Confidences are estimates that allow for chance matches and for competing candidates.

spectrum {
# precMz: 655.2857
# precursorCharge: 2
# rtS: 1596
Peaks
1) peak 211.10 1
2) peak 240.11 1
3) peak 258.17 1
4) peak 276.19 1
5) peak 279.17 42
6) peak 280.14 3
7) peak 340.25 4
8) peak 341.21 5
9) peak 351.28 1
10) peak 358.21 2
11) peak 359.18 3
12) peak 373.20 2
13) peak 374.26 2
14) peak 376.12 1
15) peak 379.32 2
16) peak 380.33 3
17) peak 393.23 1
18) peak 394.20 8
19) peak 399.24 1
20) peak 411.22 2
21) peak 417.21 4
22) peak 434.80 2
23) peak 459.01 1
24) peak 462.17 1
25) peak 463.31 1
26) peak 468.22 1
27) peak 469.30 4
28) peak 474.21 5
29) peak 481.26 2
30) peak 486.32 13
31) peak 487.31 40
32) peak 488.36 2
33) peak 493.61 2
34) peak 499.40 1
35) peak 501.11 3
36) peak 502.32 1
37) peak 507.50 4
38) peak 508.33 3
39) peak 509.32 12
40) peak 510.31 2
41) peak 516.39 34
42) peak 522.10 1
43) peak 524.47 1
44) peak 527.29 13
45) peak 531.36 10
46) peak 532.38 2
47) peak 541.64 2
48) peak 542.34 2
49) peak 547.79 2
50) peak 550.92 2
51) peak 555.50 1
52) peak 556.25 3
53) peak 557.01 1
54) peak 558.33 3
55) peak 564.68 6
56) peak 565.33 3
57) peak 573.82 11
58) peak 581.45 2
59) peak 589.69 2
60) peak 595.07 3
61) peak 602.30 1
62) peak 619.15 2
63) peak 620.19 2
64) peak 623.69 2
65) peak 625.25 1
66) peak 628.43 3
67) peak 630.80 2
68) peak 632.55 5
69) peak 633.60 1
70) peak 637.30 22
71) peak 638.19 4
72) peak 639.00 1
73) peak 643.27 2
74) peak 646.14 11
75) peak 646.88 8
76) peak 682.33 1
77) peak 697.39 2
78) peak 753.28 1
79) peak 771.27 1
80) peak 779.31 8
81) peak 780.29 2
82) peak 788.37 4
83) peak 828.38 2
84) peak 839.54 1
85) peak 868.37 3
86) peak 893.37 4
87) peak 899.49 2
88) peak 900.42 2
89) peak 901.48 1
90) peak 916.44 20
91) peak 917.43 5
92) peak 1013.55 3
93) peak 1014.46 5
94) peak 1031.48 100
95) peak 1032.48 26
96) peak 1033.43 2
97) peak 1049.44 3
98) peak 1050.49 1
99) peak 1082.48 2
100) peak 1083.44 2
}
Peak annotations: 279.17 -> y2 +PY | 394.20 -> y3 +D | 779.31 -> y6 +PC(cam)Q | 893.37 -> y7 +N | 1049.44 -> y8 +R | 573.82 -> y9 2+ +P | 417.21 -> b3 +YPR | 531.36 -> b4 +N | 628.43 -> b5 +P | 788.37 -> b6 +C(cam) | 916.44 -> b7 +Q | 1031.48 -> b8 +D | 899.49 -> b7-NH3 | 1013.55 -> b8-H2O | 1014.46 -> b8-NH3 | 516.39 -> b8 2+ or y8-H2O 2+ | 646.14 -> p-H2O 2+ | 532.38 -> b4 13C | 780.29 -> y6 13C | 900.42 -> b7-NH3 13C | 917.43 -> b7 13C | 1050.49 -> y8 13C
Plausible peptides:
1. YPRNPC(cam)QDPY [0.99]
Mods: carbamidomethylation on C6
Calculated mass: 1308.5557 Da
Mass error: +0.9 ppm
Explained intensity: 50%
Backbone bonds with an ion: 8 of 9
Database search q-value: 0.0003
Protein's organism: Homo sapiens
Precursor neutral mass: 1308.557 Da

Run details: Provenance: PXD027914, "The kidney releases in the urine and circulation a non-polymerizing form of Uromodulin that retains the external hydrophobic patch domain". The sample was obtained from Homo sapiens. Recorded for this sample: method: Orbitrap Fusion Lumos, chymotrypsin digest, CID. Proteolysis was carried out with chymotrypsin. The fragmentation method was CID. Fragment masses are of low resolution, good to about 0.5 m/z.